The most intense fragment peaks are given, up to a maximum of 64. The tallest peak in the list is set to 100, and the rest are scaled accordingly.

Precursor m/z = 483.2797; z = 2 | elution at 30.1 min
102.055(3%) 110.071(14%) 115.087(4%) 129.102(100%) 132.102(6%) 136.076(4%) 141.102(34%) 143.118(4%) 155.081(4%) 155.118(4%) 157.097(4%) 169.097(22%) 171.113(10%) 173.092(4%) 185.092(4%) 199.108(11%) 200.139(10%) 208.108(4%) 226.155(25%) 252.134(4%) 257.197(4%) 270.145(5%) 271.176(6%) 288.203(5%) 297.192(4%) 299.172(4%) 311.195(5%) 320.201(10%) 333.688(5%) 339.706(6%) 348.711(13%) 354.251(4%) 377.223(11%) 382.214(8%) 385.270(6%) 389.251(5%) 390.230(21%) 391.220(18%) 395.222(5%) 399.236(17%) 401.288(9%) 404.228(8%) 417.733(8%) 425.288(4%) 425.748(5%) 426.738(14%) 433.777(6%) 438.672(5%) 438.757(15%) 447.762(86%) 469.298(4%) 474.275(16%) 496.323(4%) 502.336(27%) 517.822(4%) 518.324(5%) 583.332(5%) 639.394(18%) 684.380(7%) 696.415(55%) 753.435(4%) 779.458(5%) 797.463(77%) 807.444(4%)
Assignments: 110.07 (imm(H)), 132.10 (y(1)+), 141.10 (a(2)+), 169.10 (b(2)+), 171.11 (PT-CO internal), 199.11 (PT internal), 252.13 (b(3)-H2O+), 270.15 (b(3)+), 271.18 (y(2)-NH3+), 288.20 (y(2)+), 311.20 (y(5)-H2O++), 320.20 (y(5)++), 339.71 (y(6)-H2O++), 348.71 (y(6)++), 390.23 (y(7)-H2O++), 399.24 (y(7)++), 401.29 (y(3)+), 417.73 (b(8)++), 438.76 (y(8)-H2O++), 447.76 (y(8)++), 474.28 (parent-H2O++), 502.34 (y(4)+), 639.39 (y(5)+), 696.42 (y(6)+), 779.46 (y(7)-H2O+), 797.46 (y(7)+)
Likeliest peptide: APTGHTLRL - 0.99
PTMs: none
Monoisotopic mass: 964.5454 Da
Precursor mass error: -0.6 ppm
Matched intensity: 61%
Bonds covered: 8 of 8
Observed mass: 964.545 Da

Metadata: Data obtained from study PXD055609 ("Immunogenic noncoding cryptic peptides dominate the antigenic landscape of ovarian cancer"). Taxon: Homo sapiens. The study asks whether HLA class I presents immunogenic cryptic peptides from noncoding genomic regions in ovarian cancer. HLA-I immunopeptidomics combined with RNA sequencing was applied to five metastatic ovarian tumors, and prioritized cryptic peptides were tested for stimulation of autologous CD8+ T cells. Experimental condition: clinical group: metastatic ovarian cancer; extract: HLA class I immunopeptidome. The samples were not digested with a protease. Instrument used: Orbitrap Eclipse. Fragmentation used: HCD.